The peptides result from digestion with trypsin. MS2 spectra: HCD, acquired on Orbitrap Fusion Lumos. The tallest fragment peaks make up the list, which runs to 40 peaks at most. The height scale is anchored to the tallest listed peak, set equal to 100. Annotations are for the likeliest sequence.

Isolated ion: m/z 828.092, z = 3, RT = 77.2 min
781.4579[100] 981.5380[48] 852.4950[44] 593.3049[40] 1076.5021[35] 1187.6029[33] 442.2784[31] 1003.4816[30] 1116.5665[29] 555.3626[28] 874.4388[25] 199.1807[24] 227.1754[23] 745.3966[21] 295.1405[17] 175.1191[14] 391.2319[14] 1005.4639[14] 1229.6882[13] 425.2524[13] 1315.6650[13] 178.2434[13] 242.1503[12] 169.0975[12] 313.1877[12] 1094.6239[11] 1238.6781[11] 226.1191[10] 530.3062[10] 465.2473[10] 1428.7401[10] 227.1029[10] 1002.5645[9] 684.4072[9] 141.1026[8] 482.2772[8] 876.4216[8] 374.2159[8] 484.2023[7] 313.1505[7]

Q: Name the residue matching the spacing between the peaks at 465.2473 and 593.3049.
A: A gap of 128.0576 fits glutamine (Q), residue mass 128.0586.

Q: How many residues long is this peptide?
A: Number of residues: 24.

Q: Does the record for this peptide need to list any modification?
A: Negative.

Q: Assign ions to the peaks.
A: {"y1+ +R": 175.1191, "y4+ +PGL": 442.2784, "y5+ +L": 555.3626, "y6+ +E": 684.4072, "y7+ +P": 781.4579, "y7++": 391.2319, "y8+ +A": 852.4950, "y9+ +E": 981.5380, "y10+ +L": 1094.6239, "y12+ +GS": 1238.6781, "b4+": 465.2473, "b5+ +Q": 593.3049, "b8+ +PGE": 876.4216, "b9+ +E": 1005.4639, "b10+ +A": 1076.5021, "y4-NH3+": 425.2524, "int(AP-CO)": 141.1026, "int(AP)": 169.0975, "int(QP)": 226.1191, "int(PE)": 227.1029, "int(PAGS)": 313.1505, "int(PGEEA)": 484.2023}

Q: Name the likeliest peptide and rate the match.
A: {"VDLHQPGEEAPAGSLEAPELPGLR": 0.99}
Probably mixed in: LILQALEESQGVQAR [z=2] - b2+ 227.1754, y3+ 374.2159, y5+ 530.3062, y7+ 745.3966, y8+ 874.4388, y9+ 1003.4816, y10+ 1116.5665, y11+ 1187.6029, y12+ 1315.6650, y13+ 1428.7401